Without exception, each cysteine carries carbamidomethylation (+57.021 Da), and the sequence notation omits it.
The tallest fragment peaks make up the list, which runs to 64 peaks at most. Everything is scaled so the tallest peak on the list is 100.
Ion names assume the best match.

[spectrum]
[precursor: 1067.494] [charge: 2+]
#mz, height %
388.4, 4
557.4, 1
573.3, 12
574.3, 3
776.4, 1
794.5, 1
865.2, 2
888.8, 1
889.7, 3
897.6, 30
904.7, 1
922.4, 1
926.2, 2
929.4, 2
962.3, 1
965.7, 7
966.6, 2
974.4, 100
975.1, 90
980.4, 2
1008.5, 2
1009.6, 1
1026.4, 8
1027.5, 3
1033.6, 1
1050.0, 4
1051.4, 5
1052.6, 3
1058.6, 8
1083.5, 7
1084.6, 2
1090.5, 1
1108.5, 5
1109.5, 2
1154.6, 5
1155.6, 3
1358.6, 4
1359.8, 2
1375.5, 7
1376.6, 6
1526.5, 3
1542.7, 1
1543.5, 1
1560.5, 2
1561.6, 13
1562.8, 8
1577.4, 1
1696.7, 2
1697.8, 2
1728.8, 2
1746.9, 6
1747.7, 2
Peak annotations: y4 388.4, y6 573.3, y11 1026.4, y12 1083.5, y13 1154.6, y15 1358.6, y20 2+ 897.6, y22 2+ 974.4, b12 1051.4, b13 1108.5, b16 1375.5, b18 1561.6, b20 1746.9, precursor-H2O 2+ 1058.6, y11 13C 1027.5, y12 13C 1084.6, b13 13C 1109.5, y13 13C 1155.6, y15 13C 1359.8, b16 13C 1376.6, b18 13C 1562.8, b20 13C 1747.7
Proposed peptide: GEPGPPGP[+15.9949]AGFAGPP[+15.9949]GADGQPGAK[+15.9949] (prob. 55%) or GEPGPP[+15.9949]GPAGFAGPP[+15.9949]GADGQPGAK[+15.9949] (prob. 15%) or GEPGPPGP[+15.9949]AGFAGP[+15.9949]PGADGQPGAK[+15.9949] (prob. 10%) or GEPGP[+15.9949]PGPAGFAGPP[+15.9949]GADGQPGAK[+15.9949] (prob. 5%)
Positional isomers that this scan does not fully resolve.
Source protein: Collagen alpha-1(I) chain (COL1A1, P02452)
Location: 803-826

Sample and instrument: The analysed material came from Homo sapiens. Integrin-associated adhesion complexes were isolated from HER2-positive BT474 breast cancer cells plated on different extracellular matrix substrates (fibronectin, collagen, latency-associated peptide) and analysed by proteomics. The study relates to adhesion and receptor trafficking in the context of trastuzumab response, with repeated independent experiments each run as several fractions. Source instrument: LTQ FT. The fragment scans are low resolution (about ±0.5 m/z).